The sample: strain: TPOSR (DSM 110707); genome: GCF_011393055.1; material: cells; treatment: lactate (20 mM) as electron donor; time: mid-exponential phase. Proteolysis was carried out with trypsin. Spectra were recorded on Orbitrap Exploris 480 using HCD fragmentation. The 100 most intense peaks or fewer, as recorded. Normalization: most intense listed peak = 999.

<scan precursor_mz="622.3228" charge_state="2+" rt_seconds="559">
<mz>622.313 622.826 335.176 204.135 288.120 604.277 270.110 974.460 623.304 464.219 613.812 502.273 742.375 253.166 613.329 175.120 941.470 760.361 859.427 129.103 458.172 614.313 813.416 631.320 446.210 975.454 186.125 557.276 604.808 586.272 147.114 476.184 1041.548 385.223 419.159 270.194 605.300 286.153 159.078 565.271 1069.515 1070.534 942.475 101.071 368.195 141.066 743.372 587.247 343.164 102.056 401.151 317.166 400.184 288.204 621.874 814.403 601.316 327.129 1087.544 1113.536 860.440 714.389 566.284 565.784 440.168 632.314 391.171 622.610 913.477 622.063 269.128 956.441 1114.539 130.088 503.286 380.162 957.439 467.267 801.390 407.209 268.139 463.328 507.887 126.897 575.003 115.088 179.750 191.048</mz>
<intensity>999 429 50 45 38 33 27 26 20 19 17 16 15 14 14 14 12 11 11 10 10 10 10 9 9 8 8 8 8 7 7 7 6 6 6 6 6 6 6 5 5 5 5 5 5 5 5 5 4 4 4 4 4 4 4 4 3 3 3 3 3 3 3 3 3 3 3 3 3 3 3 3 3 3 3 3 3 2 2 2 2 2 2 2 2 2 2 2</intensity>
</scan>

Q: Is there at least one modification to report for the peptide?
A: None.

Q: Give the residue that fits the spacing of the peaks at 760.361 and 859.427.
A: The gap is 99.066, which matches valine (V), residue mass 99.068.

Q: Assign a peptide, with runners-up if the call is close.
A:
1) LRDVEEAQQR (90%)

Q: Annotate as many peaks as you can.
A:
mz,ion
101.071,imm(Q)
102.056,imm(E)
175.120,y1
253.166,b2-NH3
270.194,b2
286.153,y2-NH3
368.195,b3-NH3
385.223,b3
407.209,b7^2+
467.267,b4-NH3
502.273,y4
557.276,y9-NH3^2+
565.784,y9^2+
566.284,y9^2+ isotope
613.329,b5
613.812,prec-NH3^2+
614.313,prec-NH3^2+ isotope
631.320,y5
742.375,b6
743.372,b6 isotope
760.361,y6
813.416,b7
859.427,y7
913.477,a8
941.470,b8
942.475,b8 isotope
956.441,y8-H2O
957.439,y8-H2O isotope
974.460,y8
1069.515,b9
1113.536,y9-NH3
1114.539,y9-NH3 isotope

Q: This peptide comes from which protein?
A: Flagellar motor switch protein FliG (fliG, A0A6N7INC1, Desulfofundulus thermobenzoicus), residues 298 to 307 (not unique: other genes encoding it, 1).

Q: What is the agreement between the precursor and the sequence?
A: Calculated m/z 622.3231 implies an error of -0.5 ppm.

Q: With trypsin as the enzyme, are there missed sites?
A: No cut occurred after R2, so the count is 1.

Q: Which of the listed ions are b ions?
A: b2, b3, b5, b6, b7, b8 and b9.